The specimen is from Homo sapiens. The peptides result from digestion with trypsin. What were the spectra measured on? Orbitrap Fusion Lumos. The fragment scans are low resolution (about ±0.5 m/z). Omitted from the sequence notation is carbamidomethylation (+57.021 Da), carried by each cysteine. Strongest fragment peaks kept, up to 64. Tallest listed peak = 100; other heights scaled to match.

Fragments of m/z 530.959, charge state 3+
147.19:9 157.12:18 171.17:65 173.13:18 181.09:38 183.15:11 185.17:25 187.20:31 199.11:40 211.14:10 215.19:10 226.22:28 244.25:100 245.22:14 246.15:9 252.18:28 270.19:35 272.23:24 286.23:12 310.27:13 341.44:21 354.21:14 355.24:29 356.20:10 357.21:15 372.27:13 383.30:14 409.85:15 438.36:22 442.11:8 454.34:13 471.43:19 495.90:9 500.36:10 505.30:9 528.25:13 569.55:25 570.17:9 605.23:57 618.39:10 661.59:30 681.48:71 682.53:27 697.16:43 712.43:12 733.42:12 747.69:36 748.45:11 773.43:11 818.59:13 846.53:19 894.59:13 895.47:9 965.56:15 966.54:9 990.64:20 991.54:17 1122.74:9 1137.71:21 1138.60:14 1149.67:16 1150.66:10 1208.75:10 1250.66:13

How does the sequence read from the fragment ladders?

Precursor at m/z 530.959 and 3+, hence neutral mass 1589.855 Da.

y series read C-terminus first; origin at water plus a proton (19.018):
y1 147.19: +128.17 = K/Q
y2 244.25: +97.06 = P
y3 372.27: +128.02 = K/Q
y4 471.43: +99.16 = V
y6 681.48: +210.05 = a gap that fits L/I + P (order open)
y7 818.59: +137.11 = H
y9 990.64: +172.05 = a gap that fits A + T, or D + G (order open)
y10 1137.71: +147.07 = F
y11 1208.75: +71.04 = A
Between the last y ion and the whole peptide (MH+): 382.11 = an unresolved gap

Starting from a proton (1.007), the b series reads from the N-terminus:
b2 199.11: +198.10 = a gap that fits P + T, or V + V (order open)
b3 270.19: +71.08 = A
b4 383.30: +113.11 = L/I
b5 454.34: +71.04 = A
b ion 773.43: +319.09 = a gap that fits R + Y (order open)

Putting the steps together: [gap 198.10]ALAF[gap 172.05]H[gap 210.05]V(K/Q)P(K/Q). This is not a full sequence. Any L could be I.

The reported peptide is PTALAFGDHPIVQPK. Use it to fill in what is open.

- PT: calculated 198.100, observed 198.10
- GD: calculated 172.048, observed 172.05
- PI: calculated 210.137, observed 210.05
Total: 1589.857 Da calculated, 1589.855 Da from the precursor.

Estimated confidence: 0.99
Peak identities: y(1) (147.19), a(2) (171.17), b(2)-18 (181.09), b(2) (199.11), y(2)-18 (226.22), y(2) (244.25), b(3)-18 (252.18), b(3) (270.19), y(6)(2+) (341.44), y(3) (372.27), b(4) (383.30), y(7)(2+) (409.85), b(5) (454.34), y(4) (471.43), y(9)(2+) (495.90), y(10)(2+) (569.55), y(11)(2+) (605.23), y(12)(2+) (661.59), y(6) (681.48), y(6) 13C (682.53), y(13)(2+) (697.16), y(14)(2+) (747.69), b(8) (773.43), y(7) (818.59), y(9) (990.64), y(10) (1137.71), y(10) 13C (1138.60), y(11) (1208.75)